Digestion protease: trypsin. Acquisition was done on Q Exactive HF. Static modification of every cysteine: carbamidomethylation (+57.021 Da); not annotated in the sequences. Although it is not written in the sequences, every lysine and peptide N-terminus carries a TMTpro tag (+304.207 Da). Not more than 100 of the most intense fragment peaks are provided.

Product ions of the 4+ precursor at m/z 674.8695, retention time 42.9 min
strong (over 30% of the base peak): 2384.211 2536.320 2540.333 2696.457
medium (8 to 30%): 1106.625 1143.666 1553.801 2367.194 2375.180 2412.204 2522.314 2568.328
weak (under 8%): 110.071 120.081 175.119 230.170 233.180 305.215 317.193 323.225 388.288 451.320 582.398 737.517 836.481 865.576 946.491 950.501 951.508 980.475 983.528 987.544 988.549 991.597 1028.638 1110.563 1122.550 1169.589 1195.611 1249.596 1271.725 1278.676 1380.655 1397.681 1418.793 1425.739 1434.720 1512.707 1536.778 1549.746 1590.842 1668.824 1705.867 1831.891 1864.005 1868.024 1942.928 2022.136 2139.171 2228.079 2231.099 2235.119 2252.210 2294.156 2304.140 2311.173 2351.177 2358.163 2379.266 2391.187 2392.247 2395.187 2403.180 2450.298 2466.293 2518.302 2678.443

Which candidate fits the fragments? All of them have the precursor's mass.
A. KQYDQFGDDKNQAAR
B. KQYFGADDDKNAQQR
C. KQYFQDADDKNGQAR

Best fit: A
Matched fragment ions of the b and y series: 19 for A, 10 for B and 10 for C.

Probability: 99%
Assigned peaks: 120.081 -> F immonium | 175.119 -> y1 | 305.215 -> whole tag | 317.193 -> y3 | 737.517 -> b1 | 865.576 -> b2 | 980.475 -> y14++ | 991.597 -> y6 | 1028.638 -> b3 | 1106.625 -> y7 | 1143.666 -> b4 | 1271.725 -> b5 | 1278.676 -> y9 | 1418.793 -> b6 | 1425.739 -> y10 | 1536.778 -> y11-NH3 | 1553.801 -> y11 | 1590.842 -> b8 | 1668.824 -> y12 | 1705.867 -> b9 | 1831.891 -> y13 | 1942.928 -> y14-NH3 | 2252.210 -> b11 | 2696.457 -> parent